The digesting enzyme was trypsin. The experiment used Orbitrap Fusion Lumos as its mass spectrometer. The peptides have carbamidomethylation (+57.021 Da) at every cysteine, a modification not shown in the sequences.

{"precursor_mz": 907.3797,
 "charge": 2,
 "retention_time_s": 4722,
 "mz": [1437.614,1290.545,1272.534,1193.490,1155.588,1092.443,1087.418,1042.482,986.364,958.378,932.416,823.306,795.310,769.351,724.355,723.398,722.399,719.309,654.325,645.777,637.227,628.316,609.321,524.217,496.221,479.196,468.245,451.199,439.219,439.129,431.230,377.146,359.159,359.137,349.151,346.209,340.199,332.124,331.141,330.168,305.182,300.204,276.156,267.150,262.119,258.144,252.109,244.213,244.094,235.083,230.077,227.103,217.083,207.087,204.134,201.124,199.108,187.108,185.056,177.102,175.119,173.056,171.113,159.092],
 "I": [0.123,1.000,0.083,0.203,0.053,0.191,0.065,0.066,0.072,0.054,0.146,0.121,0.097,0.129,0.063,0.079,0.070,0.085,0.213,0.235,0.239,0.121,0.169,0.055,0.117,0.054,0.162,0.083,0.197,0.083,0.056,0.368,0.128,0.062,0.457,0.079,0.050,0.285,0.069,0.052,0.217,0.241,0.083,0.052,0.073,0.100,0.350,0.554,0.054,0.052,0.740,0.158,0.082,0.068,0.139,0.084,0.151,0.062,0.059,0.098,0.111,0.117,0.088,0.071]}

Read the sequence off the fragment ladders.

Precursor m/z = 907.3797, charge = 2+, neutral mass = 1812.745 Da.

Series: y; read from: C-terminus; start: water plus a proton (19.018):
y2 204.134: +185.116 = a gap consistent with G + K
y3 305.182: +101.048 = T
y4 468.245: +163.063 = Y
y5 654.325: +186.080 = W
y6 769.351: +115.026 = D
y7 932.416: +163.065 = Y
y8 1092.443: +160.027 = C(+57.02)
y9 1193.490: +101.047 = T
y10 1290.545: +97.055 = P
y11 1437.614: +147.069 = F
Gap from the last y ion to MH+: 376.14 = unidentified residues

b-ion series, N-terminus onward, starting at 1.007 (a proton):
b2 173.056: +172.049 = a gap consistent with D + G
b3 230.077: +57.021 = G
b4 377.146: +147.069 = F
b5 524.217: +147.071 = F

Reading, N- to C-terminus: <172.049>GFFPTCYDWYT<185.116> (unresolved stretches are given as masses).

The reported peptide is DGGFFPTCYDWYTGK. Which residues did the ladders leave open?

The gap of 172.049 is DG, calculated 172.048.
The gap of 185.116 is GK, calculated 185.116.
Peptide mass: 1812.745 Da (calculated).

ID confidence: 0.99
Peak annotations:
159.09  immonium W
171.11  internal PT-28
173.06  b2
187.11  y2-17
199.11  internal PT
204.13  y2
230.08  b3
262.12  internal GGF
305.18  y3
349.15  a4
359.14  b4-18
377.15  b4
439.13  internal CYD
451.20  internal WYT
468.25  y4
496.22  a5
524.22  b5
637.23  internal PTCYD
645.78  y10^2+
654.33  y5
719.31  y11^2+
769.35  y6
823.31  internal PTCYDW
932.42  y7
1092.44  y8
1193.49  y9
1272.53  y10-18
1290.55  y10
1437.61  y11